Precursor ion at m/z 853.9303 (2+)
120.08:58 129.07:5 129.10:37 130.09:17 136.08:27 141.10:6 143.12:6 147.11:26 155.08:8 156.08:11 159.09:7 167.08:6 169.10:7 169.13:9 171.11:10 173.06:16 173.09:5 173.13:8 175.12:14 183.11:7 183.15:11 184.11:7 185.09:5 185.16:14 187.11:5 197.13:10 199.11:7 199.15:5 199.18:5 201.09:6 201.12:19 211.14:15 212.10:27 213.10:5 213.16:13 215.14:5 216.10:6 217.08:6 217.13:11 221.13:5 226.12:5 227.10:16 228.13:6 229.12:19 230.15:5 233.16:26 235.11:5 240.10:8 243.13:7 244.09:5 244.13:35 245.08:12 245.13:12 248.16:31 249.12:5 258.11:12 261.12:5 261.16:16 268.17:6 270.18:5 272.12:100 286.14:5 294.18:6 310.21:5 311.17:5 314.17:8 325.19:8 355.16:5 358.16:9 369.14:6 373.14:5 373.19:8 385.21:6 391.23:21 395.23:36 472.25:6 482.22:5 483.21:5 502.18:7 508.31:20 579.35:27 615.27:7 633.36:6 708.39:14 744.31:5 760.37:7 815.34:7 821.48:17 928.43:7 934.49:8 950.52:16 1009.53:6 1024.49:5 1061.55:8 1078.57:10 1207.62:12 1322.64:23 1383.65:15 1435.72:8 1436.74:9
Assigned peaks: imm(F) at 120.08 | y1-H2O at 129.10 | y1-NH3 at 130.09 | y1 at 147.11 | b2 at 173.06 | internal EA-CO at 173.09 | internal VL-CO at 185.16 | internal EA at 201.09 | internal LD-CO at 201.12 | internal VL at 213.16 | internal EL-CO at 215.14 | internal DE-CO at 217.08 | internal FT-CO at 221.13 | internal LD at 229.12 | y2-H2O at 230.15 | internal EQ-H2O at 240.10 | internal EL at 243.13 | a3 at 244.13 | internal DE at 245.08 | y2 at 248.16 | internal FT at 249.12 | internal EQ at 258.11 | internal GVL at 270.18 | b3 at 272.12 | internal LEA at 314.17 | internal LDE at 358.16 | internal DEQ at 373.14 | b4 at 385.21 | y3 at 395.23 | b5-H2O at 482.22 | y4 at 508.31 | y5 at 579.35 | y6 at 708.39 | y7 at 821.48 | y8 at 950.52 | y9-NH3 at 1061.55 | y9 at 1078.57 | y10 at 1207.62 | y11 at 1322.64 | y12 at 1435.72
Peptide candidates:
1. DGVLDEQELEALFTK - confident, 99%
PTMs: none
Calculated mass: 1705.8410 Da
Precursor error: +2.9 ppm
Share of listed intensity explained: 57%
Source protein: Nucleobindin-1 (Nucb1, Q02819)
Location: 256-270
Taxon: Mus musculus
Residues whose order the peaks leave open: D1-G2

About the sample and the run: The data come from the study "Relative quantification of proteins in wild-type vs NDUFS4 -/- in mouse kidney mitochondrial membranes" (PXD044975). The sample derives from Mus musculus. The study examines how loss of complex I subunit NDUFS4, in a mouse model of Leigh syndrome, affects complex I structure, assembly and function. This dataset gives label-free relative quantification of proteins in kidney mitochondrial membranes from wild-type and ndufs4 knockout littermates, with repeated injections of one sample per genotype. The sample: material: kidney mitochondrial membranes; genotype: wild type; health: healthy; time: age 4-5 weeks. The protease used was trypsin. Note that the data were acquired on Q Exactive HF with HCD fragmentation.